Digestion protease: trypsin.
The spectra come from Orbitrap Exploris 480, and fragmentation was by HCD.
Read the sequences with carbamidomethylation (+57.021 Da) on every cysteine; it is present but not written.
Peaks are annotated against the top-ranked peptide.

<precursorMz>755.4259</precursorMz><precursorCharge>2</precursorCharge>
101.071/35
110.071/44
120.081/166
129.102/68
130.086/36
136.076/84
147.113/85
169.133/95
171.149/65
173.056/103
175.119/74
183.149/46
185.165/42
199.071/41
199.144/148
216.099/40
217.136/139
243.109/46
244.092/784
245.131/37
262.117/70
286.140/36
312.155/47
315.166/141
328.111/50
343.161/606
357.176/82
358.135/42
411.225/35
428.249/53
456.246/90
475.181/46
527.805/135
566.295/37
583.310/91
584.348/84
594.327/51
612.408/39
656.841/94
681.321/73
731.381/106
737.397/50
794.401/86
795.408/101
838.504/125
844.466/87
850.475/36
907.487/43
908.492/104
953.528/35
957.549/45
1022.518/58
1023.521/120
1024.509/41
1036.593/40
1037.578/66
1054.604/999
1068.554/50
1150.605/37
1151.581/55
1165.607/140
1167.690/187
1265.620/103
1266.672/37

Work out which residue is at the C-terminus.
The residue is lysine (K).

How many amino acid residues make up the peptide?
Residue count: 14.

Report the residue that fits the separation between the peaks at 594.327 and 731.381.
The gap equals 137.054 and corresponds to histidine (H), which has a residue mass of 137.059.

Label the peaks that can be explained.
imm(H) 110.071 | y1-H2O 129.102 | y1-NH3 130.086 | imm(Y) 136.076 | y1 147.113 | b2 173.056 | a3 216.099 | b3 244.092 | a4 315.166 | b4 343.161 | a5 428.249 | b5 456.246 | y9++ 527.805 | y10++ 584.348 | y5 594.327 | y6 731.381 | y7 844.466 | y8 957.549 | y9-NH3 1037.578 | y9 1054.604 | y10 1167.690

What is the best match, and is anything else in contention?
DGAVLPILHLNGYK 0.99